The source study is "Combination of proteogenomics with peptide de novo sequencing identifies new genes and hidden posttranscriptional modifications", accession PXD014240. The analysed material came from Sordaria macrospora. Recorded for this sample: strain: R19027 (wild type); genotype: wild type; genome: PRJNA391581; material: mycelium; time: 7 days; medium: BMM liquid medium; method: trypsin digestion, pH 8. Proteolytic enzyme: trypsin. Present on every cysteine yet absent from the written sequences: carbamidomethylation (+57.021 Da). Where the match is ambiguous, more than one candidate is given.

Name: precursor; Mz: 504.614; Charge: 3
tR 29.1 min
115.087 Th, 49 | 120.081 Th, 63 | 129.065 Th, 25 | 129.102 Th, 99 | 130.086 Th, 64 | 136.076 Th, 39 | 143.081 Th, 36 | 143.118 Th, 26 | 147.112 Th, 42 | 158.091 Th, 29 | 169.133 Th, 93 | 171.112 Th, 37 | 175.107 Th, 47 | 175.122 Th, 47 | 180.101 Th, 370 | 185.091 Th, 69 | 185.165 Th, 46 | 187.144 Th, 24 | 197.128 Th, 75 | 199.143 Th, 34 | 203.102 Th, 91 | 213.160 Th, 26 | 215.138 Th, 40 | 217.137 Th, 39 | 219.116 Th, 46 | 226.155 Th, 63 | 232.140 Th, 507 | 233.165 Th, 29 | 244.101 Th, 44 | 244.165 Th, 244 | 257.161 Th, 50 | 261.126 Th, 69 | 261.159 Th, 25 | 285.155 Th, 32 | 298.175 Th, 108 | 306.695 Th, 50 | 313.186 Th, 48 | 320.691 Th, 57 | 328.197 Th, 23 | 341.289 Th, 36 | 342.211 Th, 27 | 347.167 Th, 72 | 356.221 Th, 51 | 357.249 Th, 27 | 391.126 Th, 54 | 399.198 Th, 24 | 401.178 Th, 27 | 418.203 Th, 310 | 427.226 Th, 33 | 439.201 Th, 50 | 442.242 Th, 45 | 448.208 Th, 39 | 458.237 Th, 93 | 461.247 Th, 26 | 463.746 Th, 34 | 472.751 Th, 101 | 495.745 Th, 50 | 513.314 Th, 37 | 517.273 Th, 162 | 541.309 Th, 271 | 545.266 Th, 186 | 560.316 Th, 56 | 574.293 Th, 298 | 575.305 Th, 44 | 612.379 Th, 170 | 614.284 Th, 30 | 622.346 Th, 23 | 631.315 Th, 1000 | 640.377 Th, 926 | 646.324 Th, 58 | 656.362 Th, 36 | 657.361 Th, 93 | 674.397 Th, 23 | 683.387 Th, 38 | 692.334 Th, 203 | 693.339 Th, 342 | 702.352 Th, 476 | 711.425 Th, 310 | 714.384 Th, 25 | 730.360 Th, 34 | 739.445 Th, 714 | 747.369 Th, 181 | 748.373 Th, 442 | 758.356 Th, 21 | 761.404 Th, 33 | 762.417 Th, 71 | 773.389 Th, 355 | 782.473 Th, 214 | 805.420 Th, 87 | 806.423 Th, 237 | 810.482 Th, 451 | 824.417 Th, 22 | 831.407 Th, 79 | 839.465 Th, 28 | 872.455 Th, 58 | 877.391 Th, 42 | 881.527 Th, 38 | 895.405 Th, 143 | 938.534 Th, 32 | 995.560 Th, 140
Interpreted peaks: {"631.315": "y7", "640.377": "b6", "739.445": "b7", "232.140": "y2", "702.352": "y8", "810.482": "b8", "773.389": "y9", "418.203": "y4", "574.293": "y6", "541.309": "b5", "612.379": "a6", "517.273": "y5", "995.560": "b11", "347.167": "y3", "872.455": "y10", "320.691": "b6(2+)", "115.087": "int. AA-CO", "442.242": "b4", "881.527": "b9", "171.112": "int. VA", "513.314": "a5", "143.081": "int. AA", "199.143": "int. VV", "285.155": "int. AGGV", "938.534": "b10", "614.284": "y7-NH3", "158.091": "y1-NH3", "401.178": "y4-NH3", "143.118": "int. VA-CO", "129.065": "int. AG"}
Candidates, best first: {"GREVVVVAAGGVADGR": "very strong"}
Mods: none
Calculated mass: 1510.8216 Da
Bonds covered: 11 of 15
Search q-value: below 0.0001
Protein match: Nitronate monooxygenase domain-containing protein (SMACR_06122, A0A8S8ZWE9)
Species: Sordaria macrospora
Precursor neutral mass: 1510.820 Da
Apparently also in the isolation window: TTIFSPEGR [z=2] - b2 203.102, y4 458.237, y5 545.266, y6 692.334, y7 805.420